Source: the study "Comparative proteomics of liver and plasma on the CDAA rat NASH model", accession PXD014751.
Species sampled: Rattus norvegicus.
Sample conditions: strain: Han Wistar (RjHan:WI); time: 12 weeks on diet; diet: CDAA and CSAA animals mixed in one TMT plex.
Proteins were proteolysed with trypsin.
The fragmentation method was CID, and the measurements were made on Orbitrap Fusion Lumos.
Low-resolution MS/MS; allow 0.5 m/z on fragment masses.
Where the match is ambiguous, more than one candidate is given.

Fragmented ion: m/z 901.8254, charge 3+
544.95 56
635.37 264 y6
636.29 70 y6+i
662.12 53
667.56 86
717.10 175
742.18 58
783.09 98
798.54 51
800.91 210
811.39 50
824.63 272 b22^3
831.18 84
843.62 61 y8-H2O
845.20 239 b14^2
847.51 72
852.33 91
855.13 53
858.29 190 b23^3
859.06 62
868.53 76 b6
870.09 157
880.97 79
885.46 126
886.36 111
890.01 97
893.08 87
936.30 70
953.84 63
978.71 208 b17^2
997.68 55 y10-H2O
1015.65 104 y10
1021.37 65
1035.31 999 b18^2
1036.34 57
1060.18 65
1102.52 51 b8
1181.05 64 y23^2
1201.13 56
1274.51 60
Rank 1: (+229.16)-LIISPDYAYGATGHPGIIPPHATL (fairly confident, 90%)
Modifications: a TMT 6/10/11-plex tag on the N-terminus; Formula: C124[13C]4H196N29[15N]O34; Precursor error: -3.4 ppm; Explained intensity: 54%; Source protein: Peptidyl-prolyl cis-trans isomerase FKBP1A (Fkbp1a, Q62658); Residues: 75-98; Residues whose order the peaks leave open: I2-D6, Y7-A8, Y9-H14, P15-I17, P19-A22